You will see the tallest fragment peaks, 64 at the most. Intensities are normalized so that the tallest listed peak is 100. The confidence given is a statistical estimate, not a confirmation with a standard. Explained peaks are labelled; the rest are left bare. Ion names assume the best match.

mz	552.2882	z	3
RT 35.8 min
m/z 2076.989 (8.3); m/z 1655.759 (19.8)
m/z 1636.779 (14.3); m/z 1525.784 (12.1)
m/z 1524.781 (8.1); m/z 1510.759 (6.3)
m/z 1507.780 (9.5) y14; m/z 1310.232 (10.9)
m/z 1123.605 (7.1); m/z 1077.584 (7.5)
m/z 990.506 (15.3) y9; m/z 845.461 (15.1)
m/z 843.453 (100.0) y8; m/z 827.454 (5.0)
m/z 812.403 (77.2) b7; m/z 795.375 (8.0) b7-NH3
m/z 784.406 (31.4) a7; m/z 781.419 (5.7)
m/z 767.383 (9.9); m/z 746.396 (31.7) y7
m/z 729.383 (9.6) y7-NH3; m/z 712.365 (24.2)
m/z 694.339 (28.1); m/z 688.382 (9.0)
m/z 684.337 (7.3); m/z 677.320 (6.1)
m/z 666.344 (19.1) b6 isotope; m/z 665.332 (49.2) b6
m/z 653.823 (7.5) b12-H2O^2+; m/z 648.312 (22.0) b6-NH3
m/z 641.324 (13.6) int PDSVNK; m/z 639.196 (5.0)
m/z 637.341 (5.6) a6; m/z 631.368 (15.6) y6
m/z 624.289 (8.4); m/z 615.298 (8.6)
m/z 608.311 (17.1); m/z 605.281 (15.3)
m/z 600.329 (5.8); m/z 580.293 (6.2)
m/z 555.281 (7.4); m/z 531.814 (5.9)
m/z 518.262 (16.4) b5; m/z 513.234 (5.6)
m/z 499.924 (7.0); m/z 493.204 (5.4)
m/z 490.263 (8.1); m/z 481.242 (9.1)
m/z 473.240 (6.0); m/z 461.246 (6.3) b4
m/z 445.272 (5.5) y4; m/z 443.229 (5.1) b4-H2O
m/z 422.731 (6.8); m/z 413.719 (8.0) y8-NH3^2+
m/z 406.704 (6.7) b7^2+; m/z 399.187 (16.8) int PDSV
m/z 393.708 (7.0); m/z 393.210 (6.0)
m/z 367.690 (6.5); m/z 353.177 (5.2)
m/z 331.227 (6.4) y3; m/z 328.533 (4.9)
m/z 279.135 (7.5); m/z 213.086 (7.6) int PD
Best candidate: FGKQGFFPDSVNKAL - secure
Mods: none
Elemental formula: C78H115N19O21
Monoisotopic mass: 1653.8515 Da
Precursor mass error: -5.3 ppm
Cleavages seen: 9 of 14
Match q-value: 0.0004
Protein: Apolipoprotein B-100 (APOB, P04114)
Order not shown by the fragments: G2-Q4, S10-V11, K13-L15

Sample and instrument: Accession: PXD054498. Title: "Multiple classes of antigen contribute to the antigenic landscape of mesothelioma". Sample: Homo sapiens. Experimental condition: material: pleural effusion cells; clinical group: epithelioid malignant pleural mesothelioma; extract: HLA class I peptides (W6/32 immunoprecipitation). Data were acquired on peptides that had not been treated with a protease. The mass spectrometer used for acquisition was Bruker Daltonics timsTOF series.